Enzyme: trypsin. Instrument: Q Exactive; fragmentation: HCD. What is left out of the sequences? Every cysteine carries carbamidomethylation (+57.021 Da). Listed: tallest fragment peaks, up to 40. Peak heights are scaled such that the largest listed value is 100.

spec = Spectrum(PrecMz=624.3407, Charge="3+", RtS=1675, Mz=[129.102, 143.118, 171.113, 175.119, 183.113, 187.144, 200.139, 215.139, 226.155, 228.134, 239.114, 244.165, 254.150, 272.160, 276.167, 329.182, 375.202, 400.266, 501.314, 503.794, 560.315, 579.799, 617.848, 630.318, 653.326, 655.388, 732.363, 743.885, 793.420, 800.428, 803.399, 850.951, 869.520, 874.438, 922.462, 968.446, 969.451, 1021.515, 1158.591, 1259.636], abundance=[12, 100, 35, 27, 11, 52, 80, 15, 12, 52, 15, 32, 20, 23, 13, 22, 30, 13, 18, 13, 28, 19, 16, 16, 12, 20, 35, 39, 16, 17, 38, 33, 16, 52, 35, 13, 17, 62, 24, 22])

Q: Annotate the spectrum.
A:
  175.119 y1 +R
  400.266 y3 +PK
  501.314 y4 +T
  793.420 y6 +YE
  922.462 y7 +E
  1158.591 y9 +HV
  579.799 y9++
  1259.636 y10 +T
  630.318 y10++
  743.885 y12++ +NI
  800.428 y13++ +I
  850.951 y14++ +T
  171.113 b2 +GI
  272.160 b3 +T
  254.150 b3-H2O
  143.118 a2
  244.165 a3
  187.144 IT-CO internal
  200.139 IN-CO internal
  215.139 IT internal
  226.155 PK internal
  228.134 IN internal
  239.114 TH internal
  329.182 TIN internal

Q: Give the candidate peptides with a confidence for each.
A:
#1 GITINITHVEYETPKR	almost certain, 99%